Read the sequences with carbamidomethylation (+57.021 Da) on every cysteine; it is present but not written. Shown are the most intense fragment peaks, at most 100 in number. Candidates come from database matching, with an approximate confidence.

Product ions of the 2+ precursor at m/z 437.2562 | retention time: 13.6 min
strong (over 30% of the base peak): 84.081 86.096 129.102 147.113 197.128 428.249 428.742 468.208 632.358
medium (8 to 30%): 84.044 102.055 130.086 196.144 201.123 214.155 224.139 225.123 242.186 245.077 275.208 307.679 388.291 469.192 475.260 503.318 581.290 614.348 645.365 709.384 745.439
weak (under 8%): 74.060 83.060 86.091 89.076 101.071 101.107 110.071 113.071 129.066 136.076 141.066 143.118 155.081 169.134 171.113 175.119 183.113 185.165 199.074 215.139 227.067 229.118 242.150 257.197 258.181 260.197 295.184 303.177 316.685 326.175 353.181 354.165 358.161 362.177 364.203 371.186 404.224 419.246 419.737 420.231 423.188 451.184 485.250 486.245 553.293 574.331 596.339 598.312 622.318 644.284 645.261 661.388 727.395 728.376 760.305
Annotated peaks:
imm E-18 84.044
imm K-17 84.081
imm L/I 86.096
a1 101.071
imm K 101.107
imm E 102.055
y1-18 129.102
y1-17 130.086
y1 147.113
internal-DL-28 201.123
a2 214.155
b2-18 224.139
b2-17 225.123
internal-ED-18 227.067
internal-DL 229.118
b2 242.150
internal-LK 242.186
internal-ED 245.077
y2-18 257.197
y2-17 258.181
y2 275.208
y5-18^2 307.679
y5^2 316.685
b3-18 353.181
b3-17 354.165
internal-LED 358.161
b6^2 364.203
b3 371.186
y3 388.291
precursor-18^2 428.249
precursor-17^2 428.742
b4-18 468.208
b4-17 469.192
y4 503.318
b5-18 581.290
y5-18 614.348
y5 632.358
b6-18 709.384
b6 727.395
y6 745.439
Assignment: QLEDLKK (99%)
Modified residues: none | Chemical formula: C38H68N10O13 | Matched intensity: 77% | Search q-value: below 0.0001 | Protein match: Ribosomal protein RPL35 (TGRH88_064080, A0A7J6JVM3) | Protein's organism: Toxoplasma gondii

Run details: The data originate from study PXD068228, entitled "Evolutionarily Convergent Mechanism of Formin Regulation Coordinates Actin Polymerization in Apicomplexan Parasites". Sample from Toxoplasma gondii ME49. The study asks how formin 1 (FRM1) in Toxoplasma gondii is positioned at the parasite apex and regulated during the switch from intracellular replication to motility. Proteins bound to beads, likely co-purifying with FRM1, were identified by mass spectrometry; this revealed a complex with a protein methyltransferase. Digestion of the proteins employed trypsin. Instrument = Orbitrap Eclipse.